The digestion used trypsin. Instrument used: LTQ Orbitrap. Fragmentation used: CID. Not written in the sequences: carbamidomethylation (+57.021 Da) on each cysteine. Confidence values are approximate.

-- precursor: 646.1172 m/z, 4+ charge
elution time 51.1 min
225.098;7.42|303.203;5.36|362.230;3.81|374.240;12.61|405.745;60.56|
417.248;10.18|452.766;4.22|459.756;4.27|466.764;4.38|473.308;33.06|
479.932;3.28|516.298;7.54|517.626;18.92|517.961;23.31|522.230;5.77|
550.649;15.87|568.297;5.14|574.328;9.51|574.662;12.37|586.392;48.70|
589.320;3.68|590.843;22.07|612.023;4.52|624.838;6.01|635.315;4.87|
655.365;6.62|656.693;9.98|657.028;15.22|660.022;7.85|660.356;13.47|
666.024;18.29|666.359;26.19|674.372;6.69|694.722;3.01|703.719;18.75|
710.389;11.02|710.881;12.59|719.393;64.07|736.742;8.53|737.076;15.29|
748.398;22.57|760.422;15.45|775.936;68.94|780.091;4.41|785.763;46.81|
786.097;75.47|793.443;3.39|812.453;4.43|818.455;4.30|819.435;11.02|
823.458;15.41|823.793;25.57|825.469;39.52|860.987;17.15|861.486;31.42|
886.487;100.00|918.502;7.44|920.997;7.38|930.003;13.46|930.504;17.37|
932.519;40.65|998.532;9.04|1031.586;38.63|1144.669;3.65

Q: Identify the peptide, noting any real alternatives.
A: ILSRYDIAVIQEVRDSHLVAVGK - near certain, 99%

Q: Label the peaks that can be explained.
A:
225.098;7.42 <internal SH>|303.203;5.36 <y3>|362.230;3.81 <y7++>|374.240;12.61 <y4>|405.745;60.56 <y8++>|
417.248;10.18 <?>|452.766;4.22 <?>|459.756;4.27 <?>|466.764;4.38 <b8++>|473.308;33.06 <y5>|
479.932;3.28 <y13+++>|516.298;7.54 <b9++>|517.626;18.92 <y14+++>|517.961;23.31 <y14+++ isotope>|522.230;5.77 <internal SRYD>|
550.649;15.87 <y15+++>|568.297;5.14 <?>|574.328;9.51 <y16+++>|574.662;12.37 <y16+++ isotope>|586.392;48.70 <y6>|
589.320;3.68 <?>|590.843;22.07 <y11++>|612.023;4.52 <y17+++>|624.838;6.01 <?>|635.315;4.87 <?>|
655.365;6.62 <y12++>|656.693;9.98 <?>|657.028;15.22 <?>|660.022;7.85 <?>|660.356;13.47 <?>|
666.024;18.29 <b17+++>|666.359;26.19 <b17+++ isotope>|674.372;6.69 <?>|694.722;3.01 <?>|703.719;18.75 <b18+++>|
710.389;11.02 <y13-H2O++>|710.881;12.59 <y13-NH3++>|719.393;64.07 <y13++>|736.742;8.53 <b19+++>|737.076;15.29 <b19+++ isotope>|
748.398;22.57 <b6>|760.422;15.45 <b20+++>|775.936;68.94 <y14++>|780.091;4.41 <?>|785.763;46.81 <y21+++>|
786.097;75.47 <y21+++ isotope>|793.443;3.39 <b21+++>|812.453;4.43 <b22+++>|818.455;4.30 <?>|819.435;11.02 <?>|
823.458;15.41 <y22+++>|823.793;25.57 <y22+++ isotope>|825.469;39.52 <y15++>|860.987;17.15 <y16++>|861.486;31.42 <b7>|
886.487;100.00 <b15++>|918.502;7.44 <?>|920.997;7.38 <b16-H2O++>|930.003;13.46 <b16++>|930.504;17.37 <b16++ isotope>|
932.519;40.65 <b8>|998.532;9.04 <b17++>|1031.586;38.63 <b9>|1144.669;3.65 <b10>